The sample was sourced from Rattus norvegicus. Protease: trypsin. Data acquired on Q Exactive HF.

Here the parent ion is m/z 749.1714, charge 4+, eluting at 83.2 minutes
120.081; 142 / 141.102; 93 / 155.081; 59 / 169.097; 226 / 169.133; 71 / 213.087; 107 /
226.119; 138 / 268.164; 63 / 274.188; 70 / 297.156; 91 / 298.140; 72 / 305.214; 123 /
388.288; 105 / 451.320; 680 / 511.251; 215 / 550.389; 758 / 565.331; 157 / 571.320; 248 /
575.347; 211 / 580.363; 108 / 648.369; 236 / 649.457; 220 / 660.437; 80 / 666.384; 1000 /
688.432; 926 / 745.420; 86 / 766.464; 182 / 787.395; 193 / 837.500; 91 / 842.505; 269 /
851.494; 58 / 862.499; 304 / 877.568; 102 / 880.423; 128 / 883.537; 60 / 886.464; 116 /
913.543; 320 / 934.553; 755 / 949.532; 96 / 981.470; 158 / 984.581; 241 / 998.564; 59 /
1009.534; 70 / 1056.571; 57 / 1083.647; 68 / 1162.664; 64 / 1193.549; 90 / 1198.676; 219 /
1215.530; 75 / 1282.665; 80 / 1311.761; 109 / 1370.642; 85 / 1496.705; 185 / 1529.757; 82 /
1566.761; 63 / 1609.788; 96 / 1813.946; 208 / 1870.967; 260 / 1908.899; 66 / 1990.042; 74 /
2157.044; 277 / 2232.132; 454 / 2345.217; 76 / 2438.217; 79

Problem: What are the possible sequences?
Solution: [TMTpro]-PYTPVSSDDDK[TMTpro]GFVDLVVK[TMTpro]
Probability: 0.99
Other possibilities: none

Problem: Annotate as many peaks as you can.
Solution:
ion	m/z
b3	666.384
y2	550.389
y1	451.320
b15	2232.132
b5	862.499
b12	1870.967
b3-H2O	648.369
y3	649.457
b11	1813.946
b2	565.331
Imm-F	120.081
tag ion	305.214
y5	877.568
b6	949.532
b4-H2O	745.420
b16	2345.217
precursor^3+	998.564

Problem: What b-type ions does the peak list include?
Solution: b2, b3, b5, b6, b11, b12, b15 and b16.